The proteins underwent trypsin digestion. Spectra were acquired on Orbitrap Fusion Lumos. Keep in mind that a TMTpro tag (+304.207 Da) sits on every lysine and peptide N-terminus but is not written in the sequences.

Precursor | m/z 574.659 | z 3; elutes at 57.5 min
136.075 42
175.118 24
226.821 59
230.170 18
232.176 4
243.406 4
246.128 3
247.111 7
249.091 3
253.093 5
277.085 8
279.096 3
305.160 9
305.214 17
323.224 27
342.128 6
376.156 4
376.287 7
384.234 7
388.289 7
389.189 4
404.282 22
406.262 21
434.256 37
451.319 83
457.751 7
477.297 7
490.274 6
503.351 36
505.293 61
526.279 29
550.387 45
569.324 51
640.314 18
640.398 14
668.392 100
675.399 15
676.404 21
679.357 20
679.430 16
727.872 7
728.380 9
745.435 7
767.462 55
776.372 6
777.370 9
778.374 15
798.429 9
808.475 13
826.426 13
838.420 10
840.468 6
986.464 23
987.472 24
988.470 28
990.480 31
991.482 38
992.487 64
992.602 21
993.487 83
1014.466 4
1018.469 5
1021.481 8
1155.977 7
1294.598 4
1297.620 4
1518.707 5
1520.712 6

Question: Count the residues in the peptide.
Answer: 9 residues long.

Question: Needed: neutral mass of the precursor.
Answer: That works out to 1720.955 Da: (m/z − 1.00728) × 3.

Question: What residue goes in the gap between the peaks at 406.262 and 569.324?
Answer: A difference of 163.062 is observed; it matches tyrosine (Y), residue mass 163.063.

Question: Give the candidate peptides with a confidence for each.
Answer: TYVVM(ox)EEVK 0.99

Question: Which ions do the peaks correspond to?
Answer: Imm-Y 136.075; intact tag 305.214; VM(ox)E internal 376.156; b1 406.262; y1 451.319; y2 550.387; b2 569.324; a3 640.398; b3 668.392; y3 679.430; b4 767.462; y4 808.475

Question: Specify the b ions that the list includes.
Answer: b1, b2, b3 and b4.

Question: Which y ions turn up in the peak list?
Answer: y1, y2, y3 and y4.

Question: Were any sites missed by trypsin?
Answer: It has none.

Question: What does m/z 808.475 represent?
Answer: That's y4 at m/z 808.475, in other words the last 4 residues (EEVK), charge 1+.